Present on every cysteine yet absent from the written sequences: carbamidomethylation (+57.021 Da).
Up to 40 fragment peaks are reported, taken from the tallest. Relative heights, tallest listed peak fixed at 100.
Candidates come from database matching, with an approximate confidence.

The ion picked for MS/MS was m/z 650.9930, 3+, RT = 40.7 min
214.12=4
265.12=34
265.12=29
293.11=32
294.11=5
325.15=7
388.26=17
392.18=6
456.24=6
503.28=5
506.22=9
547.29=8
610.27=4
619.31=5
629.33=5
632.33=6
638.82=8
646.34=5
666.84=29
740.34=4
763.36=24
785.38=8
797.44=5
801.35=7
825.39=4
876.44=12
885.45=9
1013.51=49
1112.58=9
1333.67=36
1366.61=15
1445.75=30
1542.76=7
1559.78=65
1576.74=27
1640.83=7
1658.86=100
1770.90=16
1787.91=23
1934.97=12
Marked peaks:
214.12 int(VN)
265.12 a2
293.11 b2
388.26 y4
392.18 b3
503.28 y5
506.22 b4
619.31 b5
632.33 y6
666.84 y12++
763.36 y7
876.44 y8
885.45 y16-H2O++
1013.51 y9
1112.58 y10
1445.75 y13
1542.76 y14-NH3
1559.78 y14
1640.83 y15-H2O
1658.86 y15
1770.90 y16-NH3
1787.91 y16
Proposed sequence: YEVNIGYVHLMEDAGLK, probability 0.99
Elemental formula: C88H135N21O27S
Calculated mass: 1949.9557 Da
Precursor mass error: +0.8 ppm
Matched intensity: 72%
Bond coverage: 12 of 16
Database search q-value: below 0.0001
Protein: CTP synthase (pyrG, B8GW64)
Residues the ladder does not order: G6-Y7, A14-K17

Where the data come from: Organism of origin: Caulobacter vibrioides NA1000. The sample: strain: NA1000; material: whole cells. Proteins were digested with trypsin. The spectra were recorded on timsTOF Pro.